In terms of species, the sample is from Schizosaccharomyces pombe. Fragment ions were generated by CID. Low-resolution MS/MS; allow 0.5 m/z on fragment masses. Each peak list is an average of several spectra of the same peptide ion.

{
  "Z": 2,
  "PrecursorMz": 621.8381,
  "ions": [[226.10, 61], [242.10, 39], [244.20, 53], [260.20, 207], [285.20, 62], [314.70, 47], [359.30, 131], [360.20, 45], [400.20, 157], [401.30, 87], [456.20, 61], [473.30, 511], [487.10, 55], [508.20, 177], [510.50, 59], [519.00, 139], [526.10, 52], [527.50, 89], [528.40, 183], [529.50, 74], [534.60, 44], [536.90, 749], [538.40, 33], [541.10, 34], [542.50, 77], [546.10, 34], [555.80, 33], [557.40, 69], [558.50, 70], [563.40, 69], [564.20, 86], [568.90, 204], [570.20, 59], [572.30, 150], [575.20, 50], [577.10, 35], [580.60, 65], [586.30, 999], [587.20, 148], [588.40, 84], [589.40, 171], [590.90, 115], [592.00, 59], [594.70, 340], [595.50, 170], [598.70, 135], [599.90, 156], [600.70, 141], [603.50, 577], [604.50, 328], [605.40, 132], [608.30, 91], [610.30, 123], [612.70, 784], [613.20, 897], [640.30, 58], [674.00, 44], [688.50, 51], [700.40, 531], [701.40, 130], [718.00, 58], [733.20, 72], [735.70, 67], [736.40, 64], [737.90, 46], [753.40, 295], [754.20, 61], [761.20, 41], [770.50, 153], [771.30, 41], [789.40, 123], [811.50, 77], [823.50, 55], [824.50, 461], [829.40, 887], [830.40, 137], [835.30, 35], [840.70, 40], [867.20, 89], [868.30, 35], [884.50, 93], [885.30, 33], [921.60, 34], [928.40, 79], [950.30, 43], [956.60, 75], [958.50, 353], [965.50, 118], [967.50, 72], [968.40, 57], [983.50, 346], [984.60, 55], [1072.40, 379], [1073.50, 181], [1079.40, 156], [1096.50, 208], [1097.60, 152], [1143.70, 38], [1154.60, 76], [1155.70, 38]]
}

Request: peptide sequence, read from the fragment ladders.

Precursor m/z 621.8381, charge 2+, neutral mass 1241.662 Da.

Take water plus a proton (19.018) as the start and read the y series from the C-terminus:
y2 260.20: +241.18 = a mass that would fit K/Q + L/I
y3 359.30: +99.10 = V
y4 473.30: +114.00 = N
y5 586.30: +113.00 = L/I
y6 700.40: +114.10 = N
y7 829.40: +129.00 = E
y8 958.50: +129.10 = E
y9 1072.40: +113.90 = N
y10 1143.70: +71.30 = A
Subtract the last y ion from the whole peptide (MH+): 98.97 = V

b ladder (N-terminus first), start = proton (1.007):
b 285.20: +284.19 = a mass that would fit F + H, or H + M(+15.99), or K/Q + R
b 884.50: +599.30 = a gap (residues unknown)
b 983.50: +99.00 = V
b 1096.50: +113.00 = L/I
The whole peptide (MH+ - H2O) lies 128.16 above the last b ion, matching K/Q

The peptide matched here is VANEENINVLK; its mass is calculated as 1241.662 Da. Caveat: nothing in these steps tells L from I or K from Q.

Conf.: 0.99
Assignments:
260.20  y(2)
285.20  b(3)
359.30  y(3)
360.20  y(3) 13C
456.20  y(4)-17
473.30  y(4)
526.10  b(5)-17
536.90  y(9)^2
572.30  y(10)^2
586.30  y(5)
587.20  y(5) 13C
613.20  p-18^2
640.30  b(6)-17
700.40  y(6)
701.40  y(6) 13C
753.40  b(7)-17
811.50  y(7)-18
829.40  y(7)
830.40  y(7) 13C
884.50  b(8)
958.50  y(8)
965.50  b(9)-18
983.50  b(9)
984.60  b(9) 13C
1072.40  y(9)
1073.50  y(9) 13C
1096.50  b(10)
1097.60  b(10) 13C
1143.70  y(10)